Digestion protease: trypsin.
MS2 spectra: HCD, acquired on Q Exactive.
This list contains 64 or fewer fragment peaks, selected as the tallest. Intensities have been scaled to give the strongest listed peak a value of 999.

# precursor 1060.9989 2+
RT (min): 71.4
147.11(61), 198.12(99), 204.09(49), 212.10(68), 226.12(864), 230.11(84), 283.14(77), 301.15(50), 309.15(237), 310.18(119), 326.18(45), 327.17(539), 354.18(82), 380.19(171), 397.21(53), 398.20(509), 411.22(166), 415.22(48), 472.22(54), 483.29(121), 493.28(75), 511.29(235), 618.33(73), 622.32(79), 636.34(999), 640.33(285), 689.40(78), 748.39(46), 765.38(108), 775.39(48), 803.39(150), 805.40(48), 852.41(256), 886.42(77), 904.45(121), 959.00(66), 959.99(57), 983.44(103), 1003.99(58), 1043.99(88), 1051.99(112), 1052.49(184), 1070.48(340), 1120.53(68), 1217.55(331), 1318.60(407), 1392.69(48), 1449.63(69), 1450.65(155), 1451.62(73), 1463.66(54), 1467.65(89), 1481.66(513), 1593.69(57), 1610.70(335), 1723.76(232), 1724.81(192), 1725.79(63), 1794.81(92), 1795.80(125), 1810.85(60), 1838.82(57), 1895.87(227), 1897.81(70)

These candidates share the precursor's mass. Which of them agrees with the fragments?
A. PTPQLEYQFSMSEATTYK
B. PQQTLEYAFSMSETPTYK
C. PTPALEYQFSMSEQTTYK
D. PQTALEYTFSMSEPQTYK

Candidate D, PQTALEYTFSMSEPQTYK.

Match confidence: confident
Marked peaks: 147.11 (y1), 198.12 (a2), 212.10 (internal-QT-H2O), 226.12 (b2), 230.11 (internal-QT), 283.14 (internal-QTA-H2O), 301.15 (internal-QTA), 309.15 (b3-H2O), 310.18 (y2), 327.17 (b3), 380.19 (b4-H2O), 398.20 (b4), 411.22 (y3), 415.22 (internal-TALE), 483.29 (a5), 493.28 (b5-H2O), 511.29 (b5), 618.33 (y5-H2O), 622.32 (b6-H2O), 636.34 (y5), 640.33 (b6), 765.38 (y6), 775.39 (a7), 803.39 (b7), 852.41 (y7), 886.42 (b8-H2O), 904.45 (b8), 983.44 (y8), 1051.99 (precursor-H2O 2+), 1052.49 (precursor-NH3 2+), 1070.48 (y9), 1120.53 (b10-H2O), 1217.55 (y10), 1318.60 (y11), 1463.66 (y12-H2O), 1467.65 (b13-H2O), 1481.66 (y12), 1593.69 (y13-NH3), 1610.70 (y13), 1723.76 (y14), 1794.81 (y15), 1895.87 (y16)